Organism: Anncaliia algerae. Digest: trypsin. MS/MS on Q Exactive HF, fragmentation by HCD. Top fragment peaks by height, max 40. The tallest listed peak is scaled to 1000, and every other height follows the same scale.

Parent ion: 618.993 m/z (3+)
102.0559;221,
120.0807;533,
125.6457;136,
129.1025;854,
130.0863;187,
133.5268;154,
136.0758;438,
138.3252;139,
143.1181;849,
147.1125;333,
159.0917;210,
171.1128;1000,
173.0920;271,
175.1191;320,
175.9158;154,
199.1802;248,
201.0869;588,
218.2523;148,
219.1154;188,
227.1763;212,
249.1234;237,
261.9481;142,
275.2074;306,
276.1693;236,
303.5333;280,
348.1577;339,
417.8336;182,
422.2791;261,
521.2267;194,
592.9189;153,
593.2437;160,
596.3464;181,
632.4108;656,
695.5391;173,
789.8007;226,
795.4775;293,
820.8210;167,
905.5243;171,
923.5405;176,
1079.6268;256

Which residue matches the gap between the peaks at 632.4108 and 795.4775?
Spacing 163.0667 -> tyrosine (Y), residue mass 163.0633.

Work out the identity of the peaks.
- y1+ +K, 147.1125
- y2+ +K, 275.2074
- y3+ +F, 422.2791
- y5+ +PI, 632.4108
- y6+ +Y, 795.4775
- y7+ +Q, 923.5405
- y9+ +GV, 1079.6268
- b2+ +VA, 171.1128
- y1-H2O+, 129.1025
- y1-NH3+, 130.0863
- a2+, 143.1181
- int. AE-CO, 173.0920
- int. AE, 201.0869
- int. FK, 276.1693
- int. AEF, 348.1577
- imm. E, 102.0559
- imm. F, 120.0807
- imm. Y, 136.0758

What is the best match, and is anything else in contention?
VAEFAEEGVQYPIFKK (confidence 99%)